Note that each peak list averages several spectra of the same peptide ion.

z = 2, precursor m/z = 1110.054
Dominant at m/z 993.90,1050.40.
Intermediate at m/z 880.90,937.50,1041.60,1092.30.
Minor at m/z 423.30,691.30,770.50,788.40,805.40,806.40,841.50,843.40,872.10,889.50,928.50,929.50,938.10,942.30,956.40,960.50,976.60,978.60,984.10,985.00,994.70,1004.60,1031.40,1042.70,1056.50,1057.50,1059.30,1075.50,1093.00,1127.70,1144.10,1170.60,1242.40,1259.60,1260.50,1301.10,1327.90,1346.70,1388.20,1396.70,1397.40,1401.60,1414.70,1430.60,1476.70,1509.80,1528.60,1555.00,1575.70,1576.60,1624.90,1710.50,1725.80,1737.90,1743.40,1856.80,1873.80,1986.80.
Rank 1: YAQITNNPELDGC[Carbamidomethyl]VNALLLT - 0.99
Formula: C96H155N25O33S | Explained intensity: 27% | Cleavages seen: 9 of 19 | Order not fixed by the main ion series: Y1-N6, P8-E9, G12-C13, N15-L17, L19-T20
What each peak is: 960.50 is y9; 1075.50 is y10; 1414.70 is y13; 1528.60 is y14; 691.30 is b6; 805.40 is b7; 1031.40 is b9; 1259.60 is b11; 1476.70 is b13; 1575.70 is b14; 1873.80 is b17; 1986.80 is b18; 1057.50 is y10-H2O; 1170.60 is y11-H2O; 1396.70 is y13-H2O; 1624.90 is y15-H2O; 1725.80 is y16-H2O; 788.40 is b7-NH3; 1856.80 is b17-NH3; 806.40 is b7+i; 1260.50 is b11+i; 1576.60 is b14+i

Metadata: The sample is from Schizosaccharomyces pombe. The fragments were produced by CID. Fragment tolerance: 0.5 m/z.